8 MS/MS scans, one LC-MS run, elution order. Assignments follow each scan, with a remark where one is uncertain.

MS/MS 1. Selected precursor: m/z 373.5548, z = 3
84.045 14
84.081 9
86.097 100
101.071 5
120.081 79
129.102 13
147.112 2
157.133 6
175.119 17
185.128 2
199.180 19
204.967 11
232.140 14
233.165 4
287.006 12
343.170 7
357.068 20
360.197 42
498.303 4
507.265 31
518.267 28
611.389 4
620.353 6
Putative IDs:
#1 GKLAQLFQGR via the M+1 peak: high
Formula: C50H84N16O13; Bond coverage: 5 of 9; Residues whose order the peaks leave open: G1-Q5
Matched peaks:
175.119,y1 +R
232.140,y2 +G
360.197,y3 +Q
507.265,y4 +F
620.353,y5 +L
498.303,b5
611.389,b6 +L
343.170,y3-17
157.133,int LA-28
185.128,int LA
84.045,imm. Q-17
84.081,imm. K-17
86.097,imm. L/I
101.071,imm. Q
120.081,imm. F

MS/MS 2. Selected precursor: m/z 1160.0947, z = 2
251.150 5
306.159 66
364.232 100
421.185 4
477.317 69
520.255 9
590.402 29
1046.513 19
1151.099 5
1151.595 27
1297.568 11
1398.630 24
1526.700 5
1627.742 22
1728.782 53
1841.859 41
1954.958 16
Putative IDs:
#1 IIHLLTTQTNSGQLYDVDMR via the M+1 peak: high
Formula: C100H164N28O33S; Bond coverage: 11 of 19; Residues whose order the peaks leave open: N10-D16, M19-R20
Matched peaks:
306.159,y2 +MR
421.185,y3 +D
520.255,y4 +V
1297.568,y11
1398.630,y12 +T
1526.700,y13 +Q
1627.742,y14 +T
1728.782,y15 +T
1841.859,y16 +L
1954.958,y17 +L
1046.513,y18^2+ +H
364.232,b3 +IIH
477.317,b4 +L
590.402,b5 +L
1151.099,parent-17^2+
251.150,int IH
1151.595,parent-17^2+ isotope

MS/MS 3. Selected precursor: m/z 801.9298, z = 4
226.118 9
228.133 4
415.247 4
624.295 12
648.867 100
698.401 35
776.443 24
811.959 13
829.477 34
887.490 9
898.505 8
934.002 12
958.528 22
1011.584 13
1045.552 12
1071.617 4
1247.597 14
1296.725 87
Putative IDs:
#1 ADKVNLSIGLYYDEAGVVPQLAAVDAVEKR via the M+1 peak: low
#2 ADKVNLSIGLYYDEAGVVPQLAAVGEVEKR via the M+1 peak: very low
Different peptides fit this precursor.
Matched peaks (top candidate):
887.490,y8
958.528,y9 +A
1071.617,y10 +L
1296.725,y12 +PQ
648.867,y12^2+
698.401,y13^2+ +V
776.443,y15^2+ +GV
811.959,y16^2+ +A
934.002,y18^2+ +DE
898.505,b9
1011.584,b10 +L
226.118,int PQ
228.133,int NL

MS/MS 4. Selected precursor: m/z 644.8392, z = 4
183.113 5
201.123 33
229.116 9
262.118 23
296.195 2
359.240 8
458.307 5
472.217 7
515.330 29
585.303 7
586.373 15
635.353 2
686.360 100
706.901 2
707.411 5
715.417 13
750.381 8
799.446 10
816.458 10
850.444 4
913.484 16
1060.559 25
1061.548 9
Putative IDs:
#1 ISLMTGASLGN(+0.98)DLDKELTEAGVLAR via the M+1 peak: low
#2 ISLMTGASLGNDLDKELTEAGVLAR via the M+2 peak: low
A deamidated peptide is hard to tell from a heavier isotope of the unmodified one.
Matched peaks (top candidate):
359.240,y3 +LAR
458.307,y4 +V
515.330,y5 +G
586.373,y6 +A
715.417,y7 +E
816.458,y8 +T
201.123,b2 +IS
799.446,y8-17
183.113,b2-18
296.195,b3-18
585.303,b6-18
913.484,b10-18
750.381,b15-18^2+

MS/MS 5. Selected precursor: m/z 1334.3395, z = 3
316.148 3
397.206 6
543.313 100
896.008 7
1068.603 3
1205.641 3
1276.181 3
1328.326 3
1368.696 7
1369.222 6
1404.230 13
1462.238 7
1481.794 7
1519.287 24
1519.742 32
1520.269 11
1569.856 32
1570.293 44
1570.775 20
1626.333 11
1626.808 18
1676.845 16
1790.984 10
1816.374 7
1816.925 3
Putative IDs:
#1 AVSIDYTLTN(+0.98)DAGETIDSSAGGAPLVYLHGAGNIIPGLEK: medium
Matched peaks:
543.313,y5
1068.603,y11
1205.641,y12 +H
1481.794,y14 +YL
1790.984,y17 +PLV
896.008,y17^2+
1368.696,y28^2+
1404.230,y29^2+ +A
1519.287,y31^2+ +N(+0.98)D
1626.333,y33^2+ +LT
1676.845,y34^2+ +T
1328.326,parent-18^3+
316.148,int SID
397.206,int PGLE

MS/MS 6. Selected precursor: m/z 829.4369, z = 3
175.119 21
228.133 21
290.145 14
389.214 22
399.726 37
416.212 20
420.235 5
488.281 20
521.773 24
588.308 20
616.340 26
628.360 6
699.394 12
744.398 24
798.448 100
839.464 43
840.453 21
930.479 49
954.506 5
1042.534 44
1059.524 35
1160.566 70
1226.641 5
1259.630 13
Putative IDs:
#1 TGDKLLALDDLAVTEWQQVVDR via the M+1 peak: high
Formula: C109H177N29O37; Bond coverage: 12 of 21; Residues whose order the peaks leave open: T1-L6, A7-D10, L11-A12
Matched peaks:
175.119,y1 +R
290.145,y2 +D
389.214,y3 +V
488.281,y4 +V
616.340,y5 +Q
744.398,y6 +Q
930.479,y7 +W
1059.524,y8 +E
1160.566,y9 +T
1259.630,y10 +V
628.360,b6
1042.534,b10
521.773,b10^2+
228.133,int QV

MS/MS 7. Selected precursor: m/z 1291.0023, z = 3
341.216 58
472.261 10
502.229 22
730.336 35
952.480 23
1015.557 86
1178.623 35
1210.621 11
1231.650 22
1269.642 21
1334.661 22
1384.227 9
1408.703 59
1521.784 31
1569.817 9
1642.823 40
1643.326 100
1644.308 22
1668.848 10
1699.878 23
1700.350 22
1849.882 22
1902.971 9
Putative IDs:
#1 LQVMIFEELVEHKLEQPHFITEYPFEVSPLAR via the M+2 peak: medium
#2 LQVMIFEELVEHKLEQ(+0.98)PHFITEYPFEVSPLAR via the M+1 peak: very low
A deamidated peptide is hard to tell from a heavier isotope of the unmodified one.
Matched peaks (top candidate):
1015.557,y9
1178.623,y10 +Y
1408.703,y12 +TE
1521.784,y13 +I
1668.848,y14 +F
1902.971,y16 +PH
1269.642,y21^2+
1642.823,y27^2+
341.216,b3 +LQV
472.261,b4 +M
1643.326,y27^2+ isotope

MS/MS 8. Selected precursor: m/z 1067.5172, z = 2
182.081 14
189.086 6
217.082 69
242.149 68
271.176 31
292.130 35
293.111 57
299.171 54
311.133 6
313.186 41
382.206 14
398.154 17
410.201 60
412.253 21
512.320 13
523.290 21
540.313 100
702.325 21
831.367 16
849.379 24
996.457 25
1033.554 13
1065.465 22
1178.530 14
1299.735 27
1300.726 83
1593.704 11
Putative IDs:
#1 LQAAGVPTFC(+57.02)LTEFSLSEY via the M+1 peak: fairly high
Formula: C97H145N21O31S; Bond coverage: 5 of 18; Residues whose order the peaks leave open: L1-Q2, A4-V6, P7-L16, S17-E18
Matched peaks:
182.081,y1 +Y
398.154,y3 +SE
1593.704,y13
242.149,b2 +LQ
313.186,b3 +A
540.313,b6 +AGV
293.111,y2-18
523.290,b6-17
512.320,a6
299.171,int AAGV

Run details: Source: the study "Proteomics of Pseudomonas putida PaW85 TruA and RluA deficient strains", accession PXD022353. The sample was taken from Pseudomonas putida KT2440. The sample: strain: PaW85 (KT2440 isogenic); material: whole cells; genotype: wild type; medium: M9 glucose + casamino acids; time: mid-log phase. The proteins had been digested by trypsin. Spectra from LTQ Orbitrap XL.